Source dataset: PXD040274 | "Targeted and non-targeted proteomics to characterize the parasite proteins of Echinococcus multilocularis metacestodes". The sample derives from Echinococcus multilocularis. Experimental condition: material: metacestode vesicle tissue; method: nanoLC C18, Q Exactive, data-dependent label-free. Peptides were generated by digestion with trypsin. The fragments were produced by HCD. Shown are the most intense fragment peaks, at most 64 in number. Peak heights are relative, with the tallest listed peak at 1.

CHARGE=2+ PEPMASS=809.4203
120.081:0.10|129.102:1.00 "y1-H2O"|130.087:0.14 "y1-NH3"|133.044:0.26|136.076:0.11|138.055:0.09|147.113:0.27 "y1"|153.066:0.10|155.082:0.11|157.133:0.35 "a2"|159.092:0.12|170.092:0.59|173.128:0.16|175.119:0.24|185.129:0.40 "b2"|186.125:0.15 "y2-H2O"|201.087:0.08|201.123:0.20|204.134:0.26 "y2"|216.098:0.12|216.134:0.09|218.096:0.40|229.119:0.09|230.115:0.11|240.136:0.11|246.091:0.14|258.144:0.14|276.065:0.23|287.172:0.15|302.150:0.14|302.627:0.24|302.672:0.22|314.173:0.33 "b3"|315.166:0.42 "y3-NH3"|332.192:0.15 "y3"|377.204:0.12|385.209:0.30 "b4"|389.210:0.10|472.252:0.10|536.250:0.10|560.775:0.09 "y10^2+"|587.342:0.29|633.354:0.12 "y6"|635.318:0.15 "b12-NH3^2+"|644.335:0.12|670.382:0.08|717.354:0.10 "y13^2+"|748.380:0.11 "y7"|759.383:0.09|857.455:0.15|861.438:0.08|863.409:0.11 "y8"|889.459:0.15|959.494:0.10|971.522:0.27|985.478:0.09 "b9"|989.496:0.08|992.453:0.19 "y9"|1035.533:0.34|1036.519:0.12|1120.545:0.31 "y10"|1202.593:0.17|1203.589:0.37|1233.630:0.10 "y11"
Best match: ALEALKEDDTSLQGK (secure)
Formula: C68H116N18O27 | Calculated monoisotopic mass: 1616.8257 Da | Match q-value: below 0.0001 | Measured neutral mass: 1616.826 Da | Residues the ladder does not order: A1-L2, T10-L12